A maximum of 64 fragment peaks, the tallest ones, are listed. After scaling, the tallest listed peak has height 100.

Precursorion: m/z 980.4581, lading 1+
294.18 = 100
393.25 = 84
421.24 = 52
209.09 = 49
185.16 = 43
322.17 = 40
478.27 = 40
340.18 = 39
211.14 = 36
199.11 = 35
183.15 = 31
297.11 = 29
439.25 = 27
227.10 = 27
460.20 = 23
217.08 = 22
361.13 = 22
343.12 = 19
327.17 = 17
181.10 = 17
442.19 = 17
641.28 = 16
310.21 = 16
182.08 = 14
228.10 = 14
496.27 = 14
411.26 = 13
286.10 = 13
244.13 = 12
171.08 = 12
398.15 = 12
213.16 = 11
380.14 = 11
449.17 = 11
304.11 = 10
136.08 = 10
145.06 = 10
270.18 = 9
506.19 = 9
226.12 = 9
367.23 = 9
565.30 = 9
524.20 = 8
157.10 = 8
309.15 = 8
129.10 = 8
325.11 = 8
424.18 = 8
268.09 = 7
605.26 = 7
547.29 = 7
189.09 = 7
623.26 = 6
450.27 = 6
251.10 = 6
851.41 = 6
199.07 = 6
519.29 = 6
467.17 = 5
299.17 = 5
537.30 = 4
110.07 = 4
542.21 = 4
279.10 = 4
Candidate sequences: {"EPIVGSTDY": "99%"}
Mods: none
Chemical formula: C43H65N9O17
Monoisotopic mass: 979.4498 Da
Precursor error: +1.0 ppm
Share of listed intensity explained: 42%
Cleavages seen: 8 of 8
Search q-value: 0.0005
Protein match: Spectrin alpha chain, non-erythrocytic 1 (SPTAN1, Q13813)
Protein positions: 910-918
Observed mass: 979.451 Da
Residues the ladder does not order: none
Fragment ions:
294.18 = 100 ?
393.25 = 84 ?
421.24 = 52 b4-H2O
209.09 = 49 ?
185.16 = 43 ?
322.17 = 40 ?
478.27 = 40 b5-H2O
340.18 = 39 b3
211.14 = 36 ?
199.11 = 35 a2
183.15 = 31 ?
297.11 = 29 y2
439.25 = 27 b4
227.10 = 27 b2
460.20 = 23 ?
217.08 = 22 ?
361.13 = 22 internal-GSTD
343.12 = 19 ?
327.17 = 17 ?
181.10 = 17 ?
442.19 = 17 ?
641.28 = 16 y6
310.21 = 16 internal-PIV
182.08 = 14 y1
228.10 = 14 ?
496.27 = 14 b5
411.26 = 13 a4
286.10 = 13 internal-STD-H2O
244.13 = 12 internal-VGS
171.08 = 12 ?
398.15 = 12 y3
213.16 = 11 ?
380.14 = 11 y3-H2O
449.17 = 11 ?
304.11 = 10 internal-STD
136.08 = 10 immonium Y
145.06 = 10 ?
270.18 = 9 internal-IVG
506.19 = 9 ?
226.12 = 9 internal-VGS-H2O
367.23 = 9 internal-PIVG
565.30 = 9 b6-H2O
524.20 = 8 y5-H2O
157.10 = 8 ?
309.15 = 8 ?
129.10 = 8 ?
325.11 = 8 ?
424.18 = 8 ?
268.09 = 7 ?
605.26 = 7 ?
547.29 = 7 ?
189.09 = 7 ?
623.26 = 6 y6-H2O
450.27 = 6 ?
251.10 = 6 ?
851.41 = 6 y8
199.07 = 6 ?
519.29 = 6 ?
467.17 = 5 y4-H2O
299.17 = 5 ?
537.30 = 4 ?
110.07 = 4 ?
542.21 = 4 y5
279.10 = 4 y2-H2O

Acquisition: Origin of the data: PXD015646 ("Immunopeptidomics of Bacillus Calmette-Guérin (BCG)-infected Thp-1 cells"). Conditions of this sample: organism: Homo sapiens infected with Mycobacterium bovis BCG; strain: THP-1; material: macrophage-like cells (PMA-differentiated); treatment: infection with BCG-GFP; extract: HLA class I-bound peptides (W6/32 immunoprecipitation); fraction: pooled even HPLC fractions. Note that the peptides were measured with no protease digestion. Source instrument: Orbitrap Fusion Lumos.